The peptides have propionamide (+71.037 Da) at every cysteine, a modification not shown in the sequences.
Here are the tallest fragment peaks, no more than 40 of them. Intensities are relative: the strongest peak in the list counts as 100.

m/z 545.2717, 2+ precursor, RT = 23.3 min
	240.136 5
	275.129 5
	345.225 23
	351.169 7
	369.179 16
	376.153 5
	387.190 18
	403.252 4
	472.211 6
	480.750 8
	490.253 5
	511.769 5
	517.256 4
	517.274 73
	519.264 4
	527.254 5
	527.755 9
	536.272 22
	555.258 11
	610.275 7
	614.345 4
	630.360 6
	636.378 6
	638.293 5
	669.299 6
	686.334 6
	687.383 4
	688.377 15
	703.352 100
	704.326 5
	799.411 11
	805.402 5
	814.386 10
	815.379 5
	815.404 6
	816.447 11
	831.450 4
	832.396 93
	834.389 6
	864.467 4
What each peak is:
- y3 +GIR, 345.225
- y5 +GD, 517.274
- y6 +W, 703.352
- y7 +E, 832.396
- y8²⁺ +K, 480.750
- b3 +EKE, 387.190
- y6-NH3, 686.334
- y7-H2O, 814.386
- b2-H2O, 240.136
- b3-H2O, 369.179
- b4-H2O, 555.258
Best candidate: EKEWGDGIR - firm, 99%
PTMs: none; Elemental formula: C47H72N14O16; Monoisotopic mass: 1088.5251 Da; Mass error: +3.5 ppm; Share of listed intensity explained: 66%; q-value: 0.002; Measured neutral mass: 1088.529 Da; Order not fixed by the main ion series: G5-D6, G7-R9

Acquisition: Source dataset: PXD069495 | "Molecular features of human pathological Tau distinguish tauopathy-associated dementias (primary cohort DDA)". The biological material was derived from Homo sapiens. Conditions of this sample: material: cerebral cortex; clinical group: Alzheimer disease; extract: sarkosyl-insoluble fraction. Protease used: trypsin. Instrument of acquisition: timsTOF Pro.